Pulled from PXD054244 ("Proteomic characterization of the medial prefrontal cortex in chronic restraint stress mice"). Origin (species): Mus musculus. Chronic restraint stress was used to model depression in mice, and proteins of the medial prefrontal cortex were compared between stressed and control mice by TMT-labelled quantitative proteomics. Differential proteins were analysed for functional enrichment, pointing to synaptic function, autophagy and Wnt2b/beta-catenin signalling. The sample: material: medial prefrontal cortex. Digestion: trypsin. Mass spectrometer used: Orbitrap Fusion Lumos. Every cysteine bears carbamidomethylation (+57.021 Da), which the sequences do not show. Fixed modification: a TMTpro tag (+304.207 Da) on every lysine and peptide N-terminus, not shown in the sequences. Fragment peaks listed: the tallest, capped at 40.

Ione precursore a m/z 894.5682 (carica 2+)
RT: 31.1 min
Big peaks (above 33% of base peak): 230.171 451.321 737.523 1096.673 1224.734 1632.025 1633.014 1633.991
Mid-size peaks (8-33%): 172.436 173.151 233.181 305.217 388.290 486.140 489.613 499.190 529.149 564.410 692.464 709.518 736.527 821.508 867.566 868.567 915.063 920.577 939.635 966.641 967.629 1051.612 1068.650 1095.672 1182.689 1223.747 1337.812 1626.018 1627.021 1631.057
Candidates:
  KMVEQLK, probability 99%
Modified residues: only the fixed ones | Molecular formula: C62[13C]21H145N13[15N]6O20S | Calculated mass: 1787.1161 Da | Precursor error: +3.2 ppm | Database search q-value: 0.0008 | Precursor neutral mass: 1787.122 Da | Stretches of unproven order: none
Peak identities: y1 = 451.321; y2 = 564.410; y3 = 692.464; y4 = 821.508; y5 = 920.577; y6 = 1051.612; b1 = 737.523; b2 = 868.567; b3 = 967.629; b4 = 1096.673; b5 = 1224.734; b6 = 1337.812; a1 = 709.518; a3 = 939.635; tag ion = 305.217